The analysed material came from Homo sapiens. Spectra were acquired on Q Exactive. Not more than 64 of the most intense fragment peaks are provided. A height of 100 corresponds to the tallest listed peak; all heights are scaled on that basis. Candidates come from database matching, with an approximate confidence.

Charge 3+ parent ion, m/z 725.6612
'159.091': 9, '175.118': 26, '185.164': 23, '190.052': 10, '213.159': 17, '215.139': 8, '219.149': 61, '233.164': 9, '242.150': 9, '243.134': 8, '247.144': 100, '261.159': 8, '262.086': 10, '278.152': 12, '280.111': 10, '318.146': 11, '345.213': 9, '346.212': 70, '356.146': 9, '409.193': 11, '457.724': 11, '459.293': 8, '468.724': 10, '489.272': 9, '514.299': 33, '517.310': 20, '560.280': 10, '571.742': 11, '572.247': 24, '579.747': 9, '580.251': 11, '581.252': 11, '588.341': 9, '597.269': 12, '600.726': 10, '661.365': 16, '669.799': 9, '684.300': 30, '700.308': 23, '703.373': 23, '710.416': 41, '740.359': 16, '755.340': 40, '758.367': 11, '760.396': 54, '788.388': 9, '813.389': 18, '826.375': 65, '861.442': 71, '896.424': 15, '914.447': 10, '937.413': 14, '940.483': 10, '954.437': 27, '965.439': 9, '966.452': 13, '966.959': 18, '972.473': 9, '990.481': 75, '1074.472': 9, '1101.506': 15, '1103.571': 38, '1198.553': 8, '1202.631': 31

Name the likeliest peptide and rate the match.
SSM[+15.9949]HLQLTC[+57.0215]FQAASSTMMK
Match probability: 99%
Close rivals: none

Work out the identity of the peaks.
826.375 is y8, 755.340 is y7, 684.300 is y6, 954.437 is y9, 572.247 is b5, 700.308 is b6, 813.389 is b7, 1101.506 is y10, 896.424 is b8-H2O, 937.413 is y9-NH3, 278.152 is y2, 597.269 is y5, 457.724 is b8++, 409.193 is y3, 580.251 is y5-NH3, 914.447 is b8, 468.724 is y9-H2O++, 1074.472 is b9

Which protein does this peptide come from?
Exocyst complex component 2 (EXOC2, Q96KP1), residues 905 to 923.

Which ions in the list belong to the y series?
y2, y3, y5, y6, y7, y8, y9 and y10.